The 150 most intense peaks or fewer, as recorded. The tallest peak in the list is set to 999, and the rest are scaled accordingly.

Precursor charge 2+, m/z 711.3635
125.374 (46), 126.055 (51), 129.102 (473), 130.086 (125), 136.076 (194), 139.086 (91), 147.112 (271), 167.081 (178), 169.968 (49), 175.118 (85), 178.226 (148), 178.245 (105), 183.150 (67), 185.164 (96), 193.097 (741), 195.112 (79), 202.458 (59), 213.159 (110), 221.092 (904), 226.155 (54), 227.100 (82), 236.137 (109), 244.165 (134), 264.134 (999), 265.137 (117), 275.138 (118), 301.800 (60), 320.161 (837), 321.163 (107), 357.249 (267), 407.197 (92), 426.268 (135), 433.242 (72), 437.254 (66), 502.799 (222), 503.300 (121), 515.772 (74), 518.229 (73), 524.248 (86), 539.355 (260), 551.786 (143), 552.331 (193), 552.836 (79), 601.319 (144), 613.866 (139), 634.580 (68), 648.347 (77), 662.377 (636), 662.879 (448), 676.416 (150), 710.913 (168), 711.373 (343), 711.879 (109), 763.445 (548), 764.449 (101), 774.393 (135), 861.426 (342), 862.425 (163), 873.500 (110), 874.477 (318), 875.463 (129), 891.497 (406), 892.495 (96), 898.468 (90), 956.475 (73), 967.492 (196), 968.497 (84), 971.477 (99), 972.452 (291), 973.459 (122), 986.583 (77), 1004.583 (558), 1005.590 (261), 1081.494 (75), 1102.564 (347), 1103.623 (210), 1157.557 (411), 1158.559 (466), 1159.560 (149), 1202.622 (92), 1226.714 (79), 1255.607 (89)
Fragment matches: 147.112 (y_1), 357.249 (y_3), 524.248 (y_4), 774.393 (y_6), 861.426 (y_7), 1102.564 (y_9), 551.786 (y_9^2), 601.319 (y_10^2), 221.092 (b_2), 320.161 (b_3), 433.242 (b_4), 898.468 (b_8), 129.102 (y_1-18), 130.086 (y_1-17), 426.268 (y_4-98), 539.355 (y_5-98), 676.416 (y_6-98), 763.445 (y_7-98), 891.497 (y_8-98), 971.477 (y_8-18), 972.452 (y_8-17), 1004.583 (y_9-98), 502.799 (y_9-98^2), 552.331 (y_10-98^2), 967.492 (b_9-98), 193.097 (a_2), 662.377 (precursor-98^2), 185.164 (VL-28 internal), 213.159 (VL internal), 136.076 (imm. Y), 321.163 (b_3+i), 503.300 (y_9-98^2+i), 552.836 (y_10-98^2+i), 662.879 (precursor-98^2+i), 764.449 (y_7-98+i), 862.425 (y_7+i), 892.495 (y_8-98+i), 968.497 (b_9-98+i), 973.459 (y_8-17+i), 1005.590 (y_9-98+i)
Leading candidate: GYVLQSHIS[Phospho]PLK
Probability correct: 0.98
Modified residues: phosphorylation on S9; Elemental formula: C62H101N16O20P; Theoretical neutral mass: 1420.7116 Da; Precursor error: +0.6 ppm; Intensity explained: 64%; Bond coverage: 8 of 11; Residues the ladder does not order: G1-Y2, H7-I8, P10-L11

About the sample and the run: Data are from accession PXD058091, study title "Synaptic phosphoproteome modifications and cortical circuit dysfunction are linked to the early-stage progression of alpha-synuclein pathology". Sample from Mus musculus. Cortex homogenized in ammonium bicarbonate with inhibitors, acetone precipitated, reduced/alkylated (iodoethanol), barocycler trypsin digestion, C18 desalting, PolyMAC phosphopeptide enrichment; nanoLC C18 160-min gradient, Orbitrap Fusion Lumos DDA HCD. Proteins were subjected to digestion with trypsin. For these measurements the instrument was Orbitrap Fusion Lumos and fragmentation was done by HCD.